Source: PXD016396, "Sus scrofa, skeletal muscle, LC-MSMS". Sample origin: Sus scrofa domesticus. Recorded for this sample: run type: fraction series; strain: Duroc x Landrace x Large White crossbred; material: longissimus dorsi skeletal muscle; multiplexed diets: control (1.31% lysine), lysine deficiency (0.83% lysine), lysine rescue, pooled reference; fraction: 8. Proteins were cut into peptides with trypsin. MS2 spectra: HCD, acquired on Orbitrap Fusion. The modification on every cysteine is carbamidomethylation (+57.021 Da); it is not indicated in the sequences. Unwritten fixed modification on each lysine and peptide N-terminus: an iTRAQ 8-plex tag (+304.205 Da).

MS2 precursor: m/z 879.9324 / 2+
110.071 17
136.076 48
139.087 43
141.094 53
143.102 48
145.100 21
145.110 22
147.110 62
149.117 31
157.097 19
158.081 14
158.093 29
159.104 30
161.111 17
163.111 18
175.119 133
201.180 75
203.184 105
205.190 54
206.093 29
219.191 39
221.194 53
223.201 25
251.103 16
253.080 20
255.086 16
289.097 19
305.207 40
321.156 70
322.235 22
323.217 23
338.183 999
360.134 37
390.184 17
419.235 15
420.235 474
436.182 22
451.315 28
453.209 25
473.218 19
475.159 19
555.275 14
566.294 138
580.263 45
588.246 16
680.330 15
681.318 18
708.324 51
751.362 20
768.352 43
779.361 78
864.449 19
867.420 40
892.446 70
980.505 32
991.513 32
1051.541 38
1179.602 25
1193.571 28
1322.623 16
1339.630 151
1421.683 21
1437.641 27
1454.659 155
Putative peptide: N[Deamidated]CQALVSDIDYR (very high)
Intensity explained: 69%
Order taken from the database: none
Assignments:
imm. Y 136.076
y(1)-NH3+ 158.093
y(1)+ 175.119
internal CQ 289.097
y(2)-NH3+ 321.156
y(2)+ 338.183
internal CQA 360.134
b(1)+ 420.235
y(3)-NH3+ 436.182
y(3)+ 453.209
internal CQAL 473.218
y(4)+ 566.294
b(2)+ 580.263
a(3)+ 680.330
y(5)+ 681.318
b(3)+ 708.324
y(6)+ 768.352
b(4)+ 779.361
a(5)+ 864.449
y(7)+ 867.420
b(5)+ 892.446
y(8)+ 980.505
b(6)+ 991.513
y(9)+ 1051.541
y(10)+ 1179.602
b(8)+ 1193.571
y(11)+ 1339.630
b(10)+ 1421.683